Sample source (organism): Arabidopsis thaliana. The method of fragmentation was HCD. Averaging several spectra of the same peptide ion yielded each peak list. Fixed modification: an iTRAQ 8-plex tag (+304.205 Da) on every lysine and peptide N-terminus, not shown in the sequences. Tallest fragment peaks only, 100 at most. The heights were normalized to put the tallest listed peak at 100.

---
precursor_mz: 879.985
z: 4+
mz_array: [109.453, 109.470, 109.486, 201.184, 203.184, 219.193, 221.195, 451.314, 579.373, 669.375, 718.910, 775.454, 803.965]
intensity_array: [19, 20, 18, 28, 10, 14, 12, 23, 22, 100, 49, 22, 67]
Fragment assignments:
m/z 451.31: y(1) +K
m/z 579.37: y(3) +GA
m/z 669.38: b(7)++
m/z 718.91: b(8)++ +V
m/z 775.45: b(9)++ +I
m/z 803.97: b(10)++ +G
First choice: SKPETGEVIGVFESLQPSDTDLGAK
Conf.: 0.90
Elemental formula: C134[13C]21H254N37[15N]3O51 | Calculated monoisotopic mass: 3515.9127 Da | Bonds covered: 6 of 24 | Residues whose order the peaks leave open: S1-E7, V11-L22, G23-A24